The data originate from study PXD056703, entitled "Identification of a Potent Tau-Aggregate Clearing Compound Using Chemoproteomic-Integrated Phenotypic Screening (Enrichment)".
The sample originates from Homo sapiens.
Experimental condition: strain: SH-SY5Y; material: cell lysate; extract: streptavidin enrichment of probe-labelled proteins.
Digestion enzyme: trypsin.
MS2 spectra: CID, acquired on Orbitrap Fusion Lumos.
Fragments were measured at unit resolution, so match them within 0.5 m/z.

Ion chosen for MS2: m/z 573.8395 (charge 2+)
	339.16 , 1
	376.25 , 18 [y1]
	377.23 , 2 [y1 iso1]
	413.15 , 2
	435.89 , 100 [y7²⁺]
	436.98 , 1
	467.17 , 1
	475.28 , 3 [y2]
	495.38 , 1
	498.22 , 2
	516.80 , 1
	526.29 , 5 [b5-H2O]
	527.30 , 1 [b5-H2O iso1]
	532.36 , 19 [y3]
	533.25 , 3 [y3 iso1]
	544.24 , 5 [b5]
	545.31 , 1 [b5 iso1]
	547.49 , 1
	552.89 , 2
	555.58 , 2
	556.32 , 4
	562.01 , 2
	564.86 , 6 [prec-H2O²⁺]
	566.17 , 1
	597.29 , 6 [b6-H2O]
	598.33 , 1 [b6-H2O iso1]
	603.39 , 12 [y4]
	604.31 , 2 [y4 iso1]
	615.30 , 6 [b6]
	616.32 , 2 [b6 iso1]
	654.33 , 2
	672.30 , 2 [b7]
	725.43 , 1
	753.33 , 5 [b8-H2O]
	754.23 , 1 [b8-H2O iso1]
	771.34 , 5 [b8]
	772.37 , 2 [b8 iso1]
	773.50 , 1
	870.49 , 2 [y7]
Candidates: {"EFPGLAGVK(+229.16)": "99%"}
Modified residues: a TMT 6/10/11-plex tag on K9
Molecular formula: C51[13C]4H88N11[15N]O14
Theoretical neutral mass: 1145.6647 Da
Matched intensity: 89%
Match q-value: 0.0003
Protein: Thioredoxin domain-containing protein 5 (TXNDC5, Q8NBS9)
Taxon: Homo sapiens
Stretches of unproven order: E1-F2, P3-L5